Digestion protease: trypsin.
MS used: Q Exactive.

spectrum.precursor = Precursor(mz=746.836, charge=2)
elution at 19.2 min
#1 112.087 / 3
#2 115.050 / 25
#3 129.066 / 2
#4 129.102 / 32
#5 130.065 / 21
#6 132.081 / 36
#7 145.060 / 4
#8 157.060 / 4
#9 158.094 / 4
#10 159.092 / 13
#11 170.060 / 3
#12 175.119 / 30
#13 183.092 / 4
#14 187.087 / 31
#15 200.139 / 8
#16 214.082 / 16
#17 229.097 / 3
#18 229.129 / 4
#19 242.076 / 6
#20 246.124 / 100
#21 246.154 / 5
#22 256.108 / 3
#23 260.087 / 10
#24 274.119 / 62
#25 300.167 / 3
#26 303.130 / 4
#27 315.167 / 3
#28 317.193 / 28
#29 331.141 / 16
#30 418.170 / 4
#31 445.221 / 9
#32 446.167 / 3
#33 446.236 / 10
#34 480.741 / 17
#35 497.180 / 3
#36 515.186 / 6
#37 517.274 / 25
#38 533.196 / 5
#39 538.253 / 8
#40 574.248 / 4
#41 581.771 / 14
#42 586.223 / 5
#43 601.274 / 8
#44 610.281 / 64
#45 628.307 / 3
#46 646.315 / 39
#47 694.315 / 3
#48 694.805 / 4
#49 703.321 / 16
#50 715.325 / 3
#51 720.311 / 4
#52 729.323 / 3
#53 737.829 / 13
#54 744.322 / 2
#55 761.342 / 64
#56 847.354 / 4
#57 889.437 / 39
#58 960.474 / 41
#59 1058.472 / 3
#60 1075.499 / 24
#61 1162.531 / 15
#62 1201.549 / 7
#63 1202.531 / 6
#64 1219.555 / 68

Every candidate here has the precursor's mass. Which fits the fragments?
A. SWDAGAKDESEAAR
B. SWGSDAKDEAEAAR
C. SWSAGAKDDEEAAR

B

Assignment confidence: almost certain
Fragment matches:
ion	m/z
y1 +R	175.119
y2 +A	246.154
y3 +A	317.193
y4 +E	446.236
y5 +A	517.274
y6 +E	646.315
y7 +D	761.342
y8 +K	889.437
y8^2	445.221
y9 +A	960.474
y9^2	480.741
y10 +D	1075.499
y10^2	538.253
y11 +S	1162.531
y11^2	581.771
y12 +G	1219.555
y12^2	610.281
y13^2 +W	703.321
b2 +SW	274.119
b3 +G	331.141
b4 +S	418.170
b5 +D	533.196
b8 +AKD	847.354
y1-NH3	158.094
y2-NH3	229.129
y3-NH3	300.167
y6-H2O	628.307
y7-NH3	744.322
y10-NH3	1058.472
y12-H2O	1201.549
y12-NH3	1202.531
y12-H2O^2	601.274
y13-H2O^2	694.315
y13-NH3^2	694.805
b2-H2O	256.108
b5-H2O	515.186
b6-H2O	586.223
a2	246.124
precursor-H2O^2	737.829
int. GS	145.060
int. AK	200.139
int. GSD-H2O	242.076
int. GSD	260.087
int. DAK	315.167
int. WGSD	446.167
imm(R-NH3)	112.087
imm(W)	159.092